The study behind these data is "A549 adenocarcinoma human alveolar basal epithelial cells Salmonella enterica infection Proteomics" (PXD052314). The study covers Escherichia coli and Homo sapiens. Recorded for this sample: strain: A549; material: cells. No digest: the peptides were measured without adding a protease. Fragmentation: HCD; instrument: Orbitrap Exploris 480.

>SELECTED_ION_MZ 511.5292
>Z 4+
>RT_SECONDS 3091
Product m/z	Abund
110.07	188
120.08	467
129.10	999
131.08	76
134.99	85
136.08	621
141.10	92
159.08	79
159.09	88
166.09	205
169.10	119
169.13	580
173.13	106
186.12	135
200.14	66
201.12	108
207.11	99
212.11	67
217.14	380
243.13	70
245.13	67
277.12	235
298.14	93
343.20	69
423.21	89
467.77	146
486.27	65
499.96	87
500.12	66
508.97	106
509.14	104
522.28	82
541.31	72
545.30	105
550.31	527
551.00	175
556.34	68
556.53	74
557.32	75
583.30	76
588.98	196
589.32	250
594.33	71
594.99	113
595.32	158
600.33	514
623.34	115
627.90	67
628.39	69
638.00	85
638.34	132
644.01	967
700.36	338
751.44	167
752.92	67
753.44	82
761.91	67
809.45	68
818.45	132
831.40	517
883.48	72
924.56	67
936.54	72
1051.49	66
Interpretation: LMERLSVDYGKKSKLEF
Confidence in the match: 99%
Mods: none
Error: +0.3 ppm
Share of listed intensity explained: 45%
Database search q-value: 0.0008
Order not fixed by the main ion series: R4-D8, G10-K11, S13-K14, L15-E16
Matched peaks: F immonium at 120.08; Y immonium at 136.08; y1 at 166.09; internal LS-28 at 173.13; internal GK at 186.12; internal LS at 201.12; a2 at 217.14; internal LE at 243.13; b2 at 245.13; y2-18 at 277.12; internal ERLS at 486.27; y9-18^2 at 541.31; y9^2 at 550.31; y14^3 at 557.32; y15^3 at 600.33; y5 at 623.34; y16^3 at 644.01; y6 at 751.44; b14-18^2 at 809.45; b14^2 at 818.45; y8 at 936.54